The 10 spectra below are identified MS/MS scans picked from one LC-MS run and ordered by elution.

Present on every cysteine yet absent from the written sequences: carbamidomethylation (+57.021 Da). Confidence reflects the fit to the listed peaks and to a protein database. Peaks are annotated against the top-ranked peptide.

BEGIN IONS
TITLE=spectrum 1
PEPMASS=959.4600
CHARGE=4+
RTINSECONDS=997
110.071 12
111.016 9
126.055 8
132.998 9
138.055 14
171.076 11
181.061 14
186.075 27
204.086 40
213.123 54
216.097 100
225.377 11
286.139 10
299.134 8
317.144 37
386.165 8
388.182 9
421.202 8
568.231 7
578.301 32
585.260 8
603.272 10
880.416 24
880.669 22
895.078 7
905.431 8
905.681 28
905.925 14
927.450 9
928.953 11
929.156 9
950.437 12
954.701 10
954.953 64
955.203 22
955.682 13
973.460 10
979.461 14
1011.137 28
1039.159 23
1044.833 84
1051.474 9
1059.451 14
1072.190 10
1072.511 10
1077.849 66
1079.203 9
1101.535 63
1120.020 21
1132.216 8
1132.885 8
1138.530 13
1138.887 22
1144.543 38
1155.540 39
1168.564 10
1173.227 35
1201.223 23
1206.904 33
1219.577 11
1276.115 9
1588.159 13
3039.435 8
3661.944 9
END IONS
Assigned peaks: 216.097 (b2), 1044.833 (y30(3+)), 1077.849 (y31(3+)), 954.953 (precursor-NH3(4+)), 1101.535 (y32(3+)), 1155.540 (b12), 317.144 (b3), 1173.227 (y34(3+)), 1206.904 (y35(3+)), 578.301 (y11(2+)), 905.681 (y35(4+)+i), 1011.137 (y29(3+)), 955.203 (precursor-NH3(4+)+i), 1120.020 (y21(2+)), 905.925 (y35(4+)+2i), 979.461 (y18(2+)), 1138.530 (b12-NH3), 110.071 (H immonium), 1219.577 (y23(2+)), 928.953 (y17(2+)), 603.272 (b6), 954.701 (precursor-H2O(4+)), 1276.115 (y24(2+)), 927.450 (y26(3+)), 388.182 (int(TSQA)), 585.260 (b6-H2O), 905.431 (y35(4+)), 299.134 (b3-H2O), 386.165 (b4-H2O)
Top hit: SQTSQAVTGGHTQIQAGSHTETVEQDRSQTVSHGGAR isolated at M+1 [very likely]
Protein's organism: Homo sapiens

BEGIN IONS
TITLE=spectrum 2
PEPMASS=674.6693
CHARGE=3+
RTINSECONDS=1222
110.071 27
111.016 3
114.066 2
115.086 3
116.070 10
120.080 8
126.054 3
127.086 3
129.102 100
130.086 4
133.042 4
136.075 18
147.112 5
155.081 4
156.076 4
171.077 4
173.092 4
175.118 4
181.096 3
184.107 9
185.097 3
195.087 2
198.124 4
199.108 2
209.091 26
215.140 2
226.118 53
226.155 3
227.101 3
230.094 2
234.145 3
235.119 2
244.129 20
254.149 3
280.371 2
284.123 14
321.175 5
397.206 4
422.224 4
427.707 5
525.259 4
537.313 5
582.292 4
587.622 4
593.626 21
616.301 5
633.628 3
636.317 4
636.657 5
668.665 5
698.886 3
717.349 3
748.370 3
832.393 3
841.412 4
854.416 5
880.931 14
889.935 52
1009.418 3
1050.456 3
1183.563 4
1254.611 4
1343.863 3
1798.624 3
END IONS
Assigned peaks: 129.102 (y1-H2O), 226.118 (b2-H2O), 889.935 (y17(2+)), 110.071 (H immonium), 593.626 (y17(3+)), 244.129 (b2), 284.123 (int(PGE)), 880.931 (y17-H2O(2+)), 147.112 (y1), 321.175 (y3), 427.707 (y8(2+)), 668.665 (precursor-H2O(3+)), 854.416 (y8), 616.301 (y6), 422.224 (y4), 1254.611 (y12), 173.092 (int(AT)), 1183.563 (y11), 155.081 (int(PG)), 130.086 (y1-NH3), 397.206 (int(PGEL)), 841.412 (y16(2+)), 234.145 (y2), 127.086 (int(PG-CO)), 227.101 (b2-NH3), 832.393 (y16-H2O(2+)), 748.370 (y14(2+)), 717.349 (y7), 226.155 (int(KP)), 195.087 (int(GH)), 215.140 (int(TL))
Top hit: DKPGELQATLDHTGHTSSK [near certain]
Error: +2.3 ppm
Protein's organism: Homo sapiens

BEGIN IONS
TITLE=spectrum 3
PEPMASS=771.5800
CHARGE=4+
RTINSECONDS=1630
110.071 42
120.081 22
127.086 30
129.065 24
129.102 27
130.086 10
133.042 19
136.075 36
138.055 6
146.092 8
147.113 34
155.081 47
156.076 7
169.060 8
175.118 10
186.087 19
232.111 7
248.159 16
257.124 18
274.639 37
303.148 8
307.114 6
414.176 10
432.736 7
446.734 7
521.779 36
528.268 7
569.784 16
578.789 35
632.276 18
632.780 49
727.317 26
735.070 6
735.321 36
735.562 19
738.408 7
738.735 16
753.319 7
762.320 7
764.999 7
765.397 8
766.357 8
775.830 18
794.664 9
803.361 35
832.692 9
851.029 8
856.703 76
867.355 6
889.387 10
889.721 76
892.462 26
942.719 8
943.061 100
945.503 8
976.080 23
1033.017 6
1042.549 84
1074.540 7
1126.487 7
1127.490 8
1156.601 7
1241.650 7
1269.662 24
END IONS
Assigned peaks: 943.061 (y24(3+)), 856.703 (y22(3+)), 889.721 (y23(3+)), 632.780 (b11(2+)), 274.639 (y4(2+)), 803.361 (y21(3+)), 727.317 (y19(3+)), 129.065 (b2), 120.081 (F immonium), 133.042 (C(cam) immonium), 257.124 (b3), 775.830 (y13(2+)), 130.086 (y3(3+)), 175.118 (y1)
Top hit: AGQCVCVEGFRGPDCAIQTCPGDCRGR [very likely]
Error: -4.5 ppm
Protein's organism: Homo sapiens

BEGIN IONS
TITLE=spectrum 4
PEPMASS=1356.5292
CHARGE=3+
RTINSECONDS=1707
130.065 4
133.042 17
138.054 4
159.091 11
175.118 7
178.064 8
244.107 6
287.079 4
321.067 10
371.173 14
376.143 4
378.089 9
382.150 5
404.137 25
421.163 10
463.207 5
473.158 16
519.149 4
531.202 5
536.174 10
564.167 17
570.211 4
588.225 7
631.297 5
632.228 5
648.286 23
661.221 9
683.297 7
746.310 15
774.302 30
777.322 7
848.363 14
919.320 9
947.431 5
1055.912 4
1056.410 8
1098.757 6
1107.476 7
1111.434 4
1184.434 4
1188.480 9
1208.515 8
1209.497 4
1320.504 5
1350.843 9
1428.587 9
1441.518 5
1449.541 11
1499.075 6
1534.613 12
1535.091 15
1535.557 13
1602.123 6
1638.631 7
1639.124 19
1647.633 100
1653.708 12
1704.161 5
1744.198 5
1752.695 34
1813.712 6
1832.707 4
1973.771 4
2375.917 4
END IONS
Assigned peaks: 1647.633 (y27(2+)), 1752.695 (y29(2+)), 774.302 (b6), 404.137 (b3), 648.286 (y5), 1639.124 (y27-NH3(2+)), 133.042 (C(cam) immonium), 564.167 (b4), 746.310 (a6), 371.173 (int(CPI)), 848.363 (y7), 1653.708 (y14), 1534.613 (y25(2+)), 159.091 (W immonium), 1449.541 (y23(2+)), 536.174 (a4), 321.067 (int(CC)), 1188.480 (y19(2+)), 1428.587 (y12), 1350.843 (precursor-NH3(3+)), 661.221 (b5), 378.089 (int(GCC)), 1208.515 (y10), 1056.410 (y17(2+)+i), 1638.631 (y27-H2O(2+)), 175.118 (y1), 777.322 (y6), 1107.476 (y9), 1499.075 (y24(2+)), 244.107 (b2), 1813.712 (y15), 1704.161 (y28(2+)), 463.207 (y3), 1744.198 (y29-NH3(2+)), 531.202 (int(CCPI)), 1320.504 (b21(2+)), 947.431 (y8), 1111.434 (y18-NH3(2+)), 2375.917 (y19), 1973.771 (y16), 1832.707 (y30(2+)), 1055.912 (y17(2+)), 376.143 (a3)
Top hit: WGCCPIPEAVCCSDHQHCCPQGYTCVAEGQCQR [near certain]
Error: +1.1 ppm
Protein's organism: Homo sapiens

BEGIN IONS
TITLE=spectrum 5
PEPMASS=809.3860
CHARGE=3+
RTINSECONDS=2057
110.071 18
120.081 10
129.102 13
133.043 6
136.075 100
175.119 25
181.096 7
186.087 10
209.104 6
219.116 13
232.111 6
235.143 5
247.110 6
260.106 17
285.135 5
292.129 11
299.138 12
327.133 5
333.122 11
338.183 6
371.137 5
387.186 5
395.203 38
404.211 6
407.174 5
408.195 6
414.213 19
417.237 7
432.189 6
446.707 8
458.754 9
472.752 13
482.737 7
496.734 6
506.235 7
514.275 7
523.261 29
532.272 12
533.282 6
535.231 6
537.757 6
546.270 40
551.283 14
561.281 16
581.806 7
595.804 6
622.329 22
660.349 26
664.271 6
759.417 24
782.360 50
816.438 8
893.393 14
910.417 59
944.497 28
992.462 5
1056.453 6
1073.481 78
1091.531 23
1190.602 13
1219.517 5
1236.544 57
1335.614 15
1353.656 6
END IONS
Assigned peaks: 136.075 (Y immonium), 1073.481 (y8), 910.417 (y7), 1236.544 (y9), 782.360 (y6), 546.270 (b9(2+)), 395.203 (y3), 523.261 (y4), 944.497 (b8), 660.349 (b5), 175.119 (y1), 759.417 (b6), 1091.531 (b9), 622.329 (y5), 414.213 (b3), 110.071 (H immonium), 260.106 (int(CV)), 561.281 (b4), 1335.614 (y10), 893.393 (y7-NH3), 472.752 (b8(2+)), 1190.602 (b10), 219.116 (int(M[+15.9949]V-CO)), 299.138 (int(YY-CO)), 292.129 (int(YQ)), 333.122 (int(GQM[+15.9949])), 186.087 (int(GQ)), 120.081 (F immonium), 816.438 (b7), 506.235 (y4-NH3), 247.110 (int(M[+15.9949]V)), 232.111 (int(CV-CO)), 537.757 (b9-NH3(2+)), 533.282 (a4), 1353.656 (b11), 432.189 (int(VGQM[+15.9949])), 338.183 (y2), 595.804 (b10(2+)), 1056.453 (y8-NH3), 133.043 (C(cam) immonium), 285.135 (int(HF)), 1219.517 (y9-NH3), 327.133 (int(YY))
Top hit: IYHFVVGQM[+15.9949]VYYQCVQGYR [near certain]
Error: +0.6 ppm
Protein's organism: Homo sapiens

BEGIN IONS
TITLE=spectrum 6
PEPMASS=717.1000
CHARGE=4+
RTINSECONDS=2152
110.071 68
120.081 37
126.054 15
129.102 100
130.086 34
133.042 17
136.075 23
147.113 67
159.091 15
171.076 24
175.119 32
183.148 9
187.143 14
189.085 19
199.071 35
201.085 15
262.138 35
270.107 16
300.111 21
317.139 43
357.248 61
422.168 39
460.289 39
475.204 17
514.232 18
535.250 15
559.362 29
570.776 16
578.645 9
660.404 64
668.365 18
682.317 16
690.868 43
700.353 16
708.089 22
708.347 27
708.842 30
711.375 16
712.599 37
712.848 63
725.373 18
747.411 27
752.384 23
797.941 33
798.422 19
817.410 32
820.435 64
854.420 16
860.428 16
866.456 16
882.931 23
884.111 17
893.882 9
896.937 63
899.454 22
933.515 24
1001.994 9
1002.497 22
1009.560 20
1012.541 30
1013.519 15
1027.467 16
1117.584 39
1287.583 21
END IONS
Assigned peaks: 110.071 (H immonium), 660.404 (y6), 820.435 (y7), 712.848 (precursor-NH3(4+)), 690.868 (y12(2+)), 460.289 (y4), 712.599 (precursor-H2O(4+)), 120.081 (F immonium), 199.071 (b2-H2O), 797.941 (y14(2+)), 175.119 (y1), 559.362 (y5), 747.411 (y13(2+)), 933.515 (y8), 189.085 (a2), 133.042 (C(cam) immonium), 270.107 (b3-H2O), 866.456 (y15(2+)), 893.882 (b16-H2O(2+))
Top hit: ESAENCDKSLHTLFGDKLCTVATLR [very likely]
Error: -3.1 ppm
Protein's organism: Homo sapiens

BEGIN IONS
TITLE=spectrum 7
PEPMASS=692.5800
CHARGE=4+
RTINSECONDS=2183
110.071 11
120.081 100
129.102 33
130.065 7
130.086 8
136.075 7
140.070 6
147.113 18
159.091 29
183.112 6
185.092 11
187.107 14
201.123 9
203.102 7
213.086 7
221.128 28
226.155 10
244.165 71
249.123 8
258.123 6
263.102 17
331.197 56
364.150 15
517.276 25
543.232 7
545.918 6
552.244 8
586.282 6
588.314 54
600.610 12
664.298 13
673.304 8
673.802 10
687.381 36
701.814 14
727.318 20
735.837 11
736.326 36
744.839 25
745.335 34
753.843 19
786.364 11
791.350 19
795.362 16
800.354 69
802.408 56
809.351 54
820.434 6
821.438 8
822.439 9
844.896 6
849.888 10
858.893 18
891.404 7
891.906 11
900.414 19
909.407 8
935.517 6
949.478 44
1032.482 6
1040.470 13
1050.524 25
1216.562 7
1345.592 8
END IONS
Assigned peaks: 120.081 (F immonium), 244.165 (y2), 800.354 (b14-H2O(2+)), 331.197 (y3), 802.408 (y7), 809.351 (b14(2+)), 588.314 (y5), 949.478 (y8), 687.381 (y6), 736.326 (b13-H2O(2+)), 745.335 (b13(2+)), 129.102 (y1-H2O), 159.091 (W immonium), 221.128 (int(TF-CO)), 1050.524 (y9), 517.276 (y4), 900.414 (b16-H2O(2+)), 858.893 (b15(2+)), 147.113 (y1), 263.102 (int(FD)), 364.150 (int(TFD)), 701.814 (b12(2+)), 664.298 (b11-H2O(2+)), 1040.470 (b18(2+)), 110.071 (H immonium), 185.092 (int(SP)), 673.802 (b11(2+)+i), 226.155 (y2-H2O), 849.888 (b15-H2O(2+)), 201.123 (int(VT)), 130.086 (y1-NH3), 1345.592 (b11), 552.244 (b9(2+)), 249.123 (int(TF)), 673.304 (b11(2+)), 203.102 (a2), 213.086 (b2-H2O), 1216.562 (b10), 543.232 (b9-H2O(2+)), 183.112 (int(VT-H2O)), 258.123 (int(AW))
Top hit: ETTDSFHREIEGSQVTFDVAWSPK isolated at M+1 [very likely]
Protein's organism: Homo sapiens

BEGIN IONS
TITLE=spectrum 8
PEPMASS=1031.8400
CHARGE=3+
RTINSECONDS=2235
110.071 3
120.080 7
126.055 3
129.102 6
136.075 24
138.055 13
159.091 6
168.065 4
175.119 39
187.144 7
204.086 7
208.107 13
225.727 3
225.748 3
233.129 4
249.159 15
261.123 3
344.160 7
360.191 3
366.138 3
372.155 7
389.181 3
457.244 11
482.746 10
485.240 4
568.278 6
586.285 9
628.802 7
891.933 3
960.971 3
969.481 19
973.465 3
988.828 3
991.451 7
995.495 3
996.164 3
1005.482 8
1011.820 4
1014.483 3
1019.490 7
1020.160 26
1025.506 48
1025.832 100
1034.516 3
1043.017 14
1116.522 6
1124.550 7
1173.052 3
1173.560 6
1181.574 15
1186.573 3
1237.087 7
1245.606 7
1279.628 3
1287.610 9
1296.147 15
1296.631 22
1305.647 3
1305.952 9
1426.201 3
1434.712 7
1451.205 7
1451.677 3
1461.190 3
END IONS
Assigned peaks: 1025.832 (precursor-NH3(3+)), 1025.506 (precursor-H2O(3+)), 175.119 (y1), 136.075 (Y immonium), 969.481 (y16(2+)), 1181.574 (y19(2+)), 1043.017 (y17(2+)), 208.107 (b2-H2O), 482.746 (y7(2+)), 1287.610 (y21-NH3(2+)), 586.285 (b5-NH3), 991.451 (b8-NH3), 120.080 (F immonium), 1124.550 (y18(2+)), 1245.606 (y20(2+)), 1237.087 (y20-NH3(2+)), 372.155 (b3-NH3), 628.802 (y9(2+)), 1173.560 (y19-NH3(2+)+i), 485.240 (b4-NH3), 233.129 (int(PY-CO)), 1034.516 (y17-NH3(2+)), 960.971 (y16-NH3(2+)), 389.181 (b3), 1173.052 (y19-NH3(2+)), 261.123 (int(PY))
Top hit: QPYITQNYFPVGTVVEYECRPGYRR isolated at M+1 [very likely]
Protein's organism: Homo sapiens

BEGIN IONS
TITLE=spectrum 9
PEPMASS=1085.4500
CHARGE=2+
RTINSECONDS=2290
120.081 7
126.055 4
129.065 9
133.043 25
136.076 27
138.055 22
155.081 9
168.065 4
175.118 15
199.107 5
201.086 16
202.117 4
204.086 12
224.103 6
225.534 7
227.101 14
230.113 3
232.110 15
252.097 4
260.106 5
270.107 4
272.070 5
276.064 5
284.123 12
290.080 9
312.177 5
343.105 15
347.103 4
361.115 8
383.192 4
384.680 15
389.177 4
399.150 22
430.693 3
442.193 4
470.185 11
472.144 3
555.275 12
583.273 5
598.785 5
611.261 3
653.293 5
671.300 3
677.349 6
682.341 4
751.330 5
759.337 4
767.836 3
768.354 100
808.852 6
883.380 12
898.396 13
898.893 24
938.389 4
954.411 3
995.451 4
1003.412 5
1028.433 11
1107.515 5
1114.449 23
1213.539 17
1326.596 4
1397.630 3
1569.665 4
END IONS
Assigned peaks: 768.354 (y6), 133.043 (C(cam) immonium), 898.893 (y16(2+)+i), 1114.449 (y9), 399.150 (int(PEGD)), 175.118 (y1), 898.396 (y16(2+)), 284.123 (int(PEG)), 883.380 (y7), 470.185 (int(PEGDA)), 583.273 (int(PEGDAL)), 751.330 (y6-NH3), 312.177 (y2), 276.064 (b2), 347.103 (int(CAD)), 383.192 (int(VPEG)), 1569.665 (y14), 1326.596 (y11), 671.300 (y5), 1397.630 (y12), 954.411 (y8)
Top hit: DCVPEGDALVCADPCQAHR [very likely]
Error: -8.4 ppm
Protein's organism: Homo sapiens

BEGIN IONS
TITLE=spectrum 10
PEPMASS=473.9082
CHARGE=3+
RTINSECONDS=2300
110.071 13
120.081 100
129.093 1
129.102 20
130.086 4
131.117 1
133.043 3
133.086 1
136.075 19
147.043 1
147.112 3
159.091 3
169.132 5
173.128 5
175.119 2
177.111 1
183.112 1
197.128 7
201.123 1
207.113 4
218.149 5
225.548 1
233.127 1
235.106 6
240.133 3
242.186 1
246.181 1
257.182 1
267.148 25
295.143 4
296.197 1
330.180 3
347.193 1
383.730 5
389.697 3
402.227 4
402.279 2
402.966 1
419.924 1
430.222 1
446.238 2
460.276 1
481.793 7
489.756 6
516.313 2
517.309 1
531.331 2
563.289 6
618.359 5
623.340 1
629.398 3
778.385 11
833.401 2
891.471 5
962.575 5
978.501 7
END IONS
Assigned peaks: 120.081 (F immonium), 267.148 (a2), 129.102 (y1-H2O), 778.385 (y6), 978.501 (y8), 563.289 (y9(2+)), 489.756 (y8(2+)), 235.106 (int(FS)), 173.128 (int(SL-CO)), 891.471 (y7), 618.359 (y5), 295.143 (b2), 207.113 (int(FS-CO)), 130.086 (y1-NH3), 133.043 (C(cam) immonium), 147.112 (y1), 389.697 (y6(2+)), 446.238 (y7(2+)), 402.279 (y3), 517.309 (y4), 201.123 (int(SL)), 246.181 (y2), 183.112 (int(SL-H2O))
Top hit: FFFSLCTDRVK [near certain]
Error: +0.8 ppm
Protein's organism: Homo sapiens

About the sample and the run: Derived from Homo sapiens. MS2 fragmentation method: HCD.